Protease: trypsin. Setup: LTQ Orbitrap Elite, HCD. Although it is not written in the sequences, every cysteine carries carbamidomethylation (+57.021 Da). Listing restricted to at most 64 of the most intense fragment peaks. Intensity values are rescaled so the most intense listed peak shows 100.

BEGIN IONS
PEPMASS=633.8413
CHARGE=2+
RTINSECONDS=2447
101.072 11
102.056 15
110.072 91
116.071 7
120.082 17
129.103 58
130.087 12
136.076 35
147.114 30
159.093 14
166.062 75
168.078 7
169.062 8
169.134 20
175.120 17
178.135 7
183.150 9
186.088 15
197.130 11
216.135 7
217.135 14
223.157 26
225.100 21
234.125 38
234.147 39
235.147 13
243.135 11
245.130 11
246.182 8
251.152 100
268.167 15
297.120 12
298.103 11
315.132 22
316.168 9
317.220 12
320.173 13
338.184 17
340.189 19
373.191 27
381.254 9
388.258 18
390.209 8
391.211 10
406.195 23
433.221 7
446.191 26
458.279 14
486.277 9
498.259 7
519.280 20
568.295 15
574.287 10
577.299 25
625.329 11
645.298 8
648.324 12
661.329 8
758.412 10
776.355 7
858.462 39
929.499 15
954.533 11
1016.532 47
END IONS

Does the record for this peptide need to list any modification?
Negative.

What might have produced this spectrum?
IHSAPIEIGDSK (secure, 99%)

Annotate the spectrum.
- 102.056: imm E
- 110.072: imm H
- 129.103: y1-H2O
- 130.087: y1-NH3
- 147.114: y1
- 216.135: y2-H2O
- 223.157: a2
- 225.100: internal HS
- 234.147: y2
- 243.135: internal IE
- 251.152: b2
- 320.173: b3-H2O
- 338.184: b3
- 340.189: internal PIE
- 391.211: b4-H2O
- 406.195: y4
- 519.280: y5
- 568.295: y11-H2O++
- 577.299: y11++
- 625.329: prec-NH3++
- 648.324: y6
- 858.462: y8
- 929.499: y9
- 1016.532: y10
Looks chimeric with: QGEPVALKPTDN, charge 2, m/z 634.83; its peaks: b2 186.088, b3 315.132, y4 446.191, y5 574.287, y7 758.412, y9 954.533